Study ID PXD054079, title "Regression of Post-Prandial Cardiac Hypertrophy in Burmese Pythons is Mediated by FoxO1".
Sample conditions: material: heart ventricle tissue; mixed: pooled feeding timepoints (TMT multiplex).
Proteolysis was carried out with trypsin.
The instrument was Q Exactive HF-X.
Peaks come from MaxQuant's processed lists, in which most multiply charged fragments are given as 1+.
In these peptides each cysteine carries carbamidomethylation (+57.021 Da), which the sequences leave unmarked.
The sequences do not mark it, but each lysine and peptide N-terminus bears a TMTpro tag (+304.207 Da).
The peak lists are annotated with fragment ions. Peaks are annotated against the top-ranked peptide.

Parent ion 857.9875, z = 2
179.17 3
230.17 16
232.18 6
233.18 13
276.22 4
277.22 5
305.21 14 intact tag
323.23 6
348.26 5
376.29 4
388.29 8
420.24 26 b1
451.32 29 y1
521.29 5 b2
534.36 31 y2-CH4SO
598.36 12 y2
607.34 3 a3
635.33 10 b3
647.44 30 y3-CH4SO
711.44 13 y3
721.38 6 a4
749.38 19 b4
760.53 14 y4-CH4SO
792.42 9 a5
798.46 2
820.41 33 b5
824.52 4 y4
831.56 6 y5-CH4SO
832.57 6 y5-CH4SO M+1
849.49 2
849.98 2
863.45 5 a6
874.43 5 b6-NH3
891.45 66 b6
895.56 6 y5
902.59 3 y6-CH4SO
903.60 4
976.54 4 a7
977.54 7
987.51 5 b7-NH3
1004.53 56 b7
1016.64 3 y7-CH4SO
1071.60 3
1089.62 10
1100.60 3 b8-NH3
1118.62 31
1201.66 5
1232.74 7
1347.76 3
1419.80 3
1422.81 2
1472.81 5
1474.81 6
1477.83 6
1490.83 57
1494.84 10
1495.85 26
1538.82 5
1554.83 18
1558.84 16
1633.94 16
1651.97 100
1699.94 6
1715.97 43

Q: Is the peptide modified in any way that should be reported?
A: Yes. To report: oxidation on M9.

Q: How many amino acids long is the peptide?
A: Peptide length = 10 residues.

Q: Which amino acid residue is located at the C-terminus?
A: Lysine, written K.

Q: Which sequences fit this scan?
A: DTNNAAIIM[+15.9949]K - very strong, 99%

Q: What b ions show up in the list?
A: b1, b2, b3, b4, b5, b6 and b7.

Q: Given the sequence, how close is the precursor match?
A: theoretical_mz=857.9863; error=+1.4 ppm.